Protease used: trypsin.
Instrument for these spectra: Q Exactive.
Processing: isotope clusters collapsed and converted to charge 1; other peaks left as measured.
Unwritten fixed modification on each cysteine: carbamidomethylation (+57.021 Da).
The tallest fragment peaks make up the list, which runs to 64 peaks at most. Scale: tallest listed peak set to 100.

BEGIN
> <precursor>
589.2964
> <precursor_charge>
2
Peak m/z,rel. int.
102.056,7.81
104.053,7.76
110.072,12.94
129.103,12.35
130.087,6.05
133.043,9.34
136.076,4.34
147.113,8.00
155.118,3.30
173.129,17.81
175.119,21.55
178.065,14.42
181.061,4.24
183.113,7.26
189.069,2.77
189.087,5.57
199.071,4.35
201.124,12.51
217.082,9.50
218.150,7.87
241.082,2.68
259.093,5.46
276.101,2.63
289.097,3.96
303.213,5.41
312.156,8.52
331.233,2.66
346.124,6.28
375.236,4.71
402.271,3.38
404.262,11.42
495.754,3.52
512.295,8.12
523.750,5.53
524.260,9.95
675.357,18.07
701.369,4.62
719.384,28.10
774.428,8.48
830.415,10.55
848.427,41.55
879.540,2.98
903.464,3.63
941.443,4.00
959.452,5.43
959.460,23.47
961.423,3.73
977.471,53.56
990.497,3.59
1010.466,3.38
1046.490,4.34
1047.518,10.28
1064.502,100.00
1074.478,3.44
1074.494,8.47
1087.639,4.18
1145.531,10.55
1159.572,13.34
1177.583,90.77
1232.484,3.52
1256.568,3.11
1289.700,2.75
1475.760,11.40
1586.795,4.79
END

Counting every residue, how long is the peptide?
The peptide has 9 residues.

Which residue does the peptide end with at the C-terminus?
Arginine, symbol R.

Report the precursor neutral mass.
The expression (m/z − 1.00728) × 2 evaluates to 1176.578 Da.

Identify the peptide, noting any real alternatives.
#1 LSEEEWTKR (prob. 0.99)

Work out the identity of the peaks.
102.06 immonium E
173.13 a2
175.12 y1
183.11 b2-H2O
189.09 int SE-CO
199.07 int SE-H2O
201.12 b2
217.08 int SE
241.08 int EE-H2O
259.09 int EE
303.21 y2
312.16 b3-H2O
346.12 int SEE
404.26 y3
523.75 y8-H2O++
701.37 y5-H2O
719.38 y5
830.42 y6-H2O
848.43 y6
959.46 y7-H2O
977.47 y7
1046.49 y8-H2O
1064.50 y8
1177.58 prec

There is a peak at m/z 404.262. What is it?
The annotation at m/z 404.262 is y3, which stands for the last 3 residues (TKR), charge 1+.

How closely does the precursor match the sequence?
Taking 589.2960 as the calculated m/z, the error equals +0.6 ppm.

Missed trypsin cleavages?
Yes: after K8 (1 in all).